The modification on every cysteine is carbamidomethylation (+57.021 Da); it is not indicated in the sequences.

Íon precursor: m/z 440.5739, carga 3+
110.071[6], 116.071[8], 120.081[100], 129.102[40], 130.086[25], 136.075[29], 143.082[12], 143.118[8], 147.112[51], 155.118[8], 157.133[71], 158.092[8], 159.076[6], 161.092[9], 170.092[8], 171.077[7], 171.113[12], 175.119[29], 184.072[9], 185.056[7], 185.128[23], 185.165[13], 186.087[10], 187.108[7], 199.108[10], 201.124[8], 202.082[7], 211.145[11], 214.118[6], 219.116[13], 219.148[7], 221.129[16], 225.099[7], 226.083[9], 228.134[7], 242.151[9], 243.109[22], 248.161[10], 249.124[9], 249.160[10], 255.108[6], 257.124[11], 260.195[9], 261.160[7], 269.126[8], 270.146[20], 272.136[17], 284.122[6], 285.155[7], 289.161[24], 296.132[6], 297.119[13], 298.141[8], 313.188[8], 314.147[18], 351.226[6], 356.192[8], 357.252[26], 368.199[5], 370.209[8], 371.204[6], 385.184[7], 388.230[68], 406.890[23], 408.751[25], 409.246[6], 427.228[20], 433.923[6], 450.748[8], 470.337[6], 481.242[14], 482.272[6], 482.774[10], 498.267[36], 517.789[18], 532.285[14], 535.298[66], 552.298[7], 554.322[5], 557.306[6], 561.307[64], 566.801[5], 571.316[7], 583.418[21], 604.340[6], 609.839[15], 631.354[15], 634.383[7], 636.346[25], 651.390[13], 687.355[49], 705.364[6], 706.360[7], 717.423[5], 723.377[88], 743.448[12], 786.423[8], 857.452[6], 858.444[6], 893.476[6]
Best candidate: ALQNAVSTFVNR
Confidence in the match: near certain, 99%
Modified residues: none | Formula: C57H94N18O18 | Mass error: +0.4 ppm | Explained intensity: 40% | Bonds covered: 10 of 11 | Protein match: Hepatocyte growth factor-regulated tyrosine kinase substrate (Hgs, Q99LI8) | Residues: 409-420 | Species: Mus musculus | Neutral mass: 1318.700 Da
Peak identities: {"imm. F": 120.081, "a2": 157.133, "y1-NH3": 158.092, "y1": 175.119, "b2": 185.128, "y2-NH3": 272.136, "int. NAV": 285.155, "y2": 289.161, "b3": 313.188, "int. QNA": 314.147, "int. LQN": 356.192, "y3-NH3": 371.204, "y3": 388.230, "b4": 427.228, "b5-NH3": 481.242, "b5": 498.267, "y4": 535.298, "y5": 636.346, "y6-H2O": 705.364, "y6": 723.377, "y8": 893.476}

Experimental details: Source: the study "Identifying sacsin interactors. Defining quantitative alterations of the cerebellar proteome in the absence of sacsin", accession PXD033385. Species listed for the study: Homo sapiens and Mus musculus. Conditions of this sample: strain: C57BL/6; material: cerebellum; genotype: Sacs knockout; extract: whole tissue lysate (8 M urea); method: Orbitrap Exploris 480. Digested with trypsin. Precursor fragmentation: HCD.